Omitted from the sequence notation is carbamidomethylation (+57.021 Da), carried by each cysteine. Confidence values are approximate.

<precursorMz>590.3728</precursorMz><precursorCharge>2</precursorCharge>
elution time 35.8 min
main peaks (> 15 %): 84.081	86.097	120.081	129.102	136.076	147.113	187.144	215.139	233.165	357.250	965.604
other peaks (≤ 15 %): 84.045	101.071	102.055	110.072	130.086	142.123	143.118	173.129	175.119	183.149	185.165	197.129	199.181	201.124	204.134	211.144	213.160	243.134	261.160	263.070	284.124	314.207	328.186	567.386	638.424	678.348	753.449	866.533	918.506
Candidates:
1. TIVIDAPIPIK, 0.99
Modified residues: none | Molecular formula: C56H98N12O15 | Monoisotopic mass: 1178.7275 Da | Share of listed intensity explained: 72% | Species: Acetivibrio thermocellus | Order not shown by the fragments: T1-I2, P7-I8, P9-I10
Explained peaks: y1 = 147.113; y3 = 357.250; y5 = 567.386; y6 = 638.424; y7 = 753.449; y8 = 866.533; y9 = 965.604; b2 = 215.139; b3 = 314.207; y1-H2O = 129.102; y1-NH3 = 130.086; b2-H2O = 197.129; a2 = 187.144; internal PI-CO = 183.149; internal IV-CO = 185.165; internal PI = 211.144; internal IV = 213.160; internal DAP = 284.124; internal VID = 328.186; imm K-NH3 = 84.081; imm L/I = 86.097

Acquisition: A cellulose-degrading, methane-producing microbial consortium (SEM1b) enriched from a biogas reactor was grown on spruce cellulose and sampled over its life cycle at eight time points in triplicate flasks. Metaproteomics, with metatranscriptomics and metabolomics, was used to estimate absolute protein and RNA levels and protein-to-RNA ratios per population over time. Recorded for this sample: organism: SEM1b microbial consortium (Ruminiclostridium thermocellum, Coprothermobacter proteolyticus, Methanothermobacter thermautotrophicus and others); material: cells from culture; medium: spruce cellulose medium; time: 13 h. Proteins were subjected to digestion with trypsin. Which instrument and fragmentation? Q Exactive and HCD.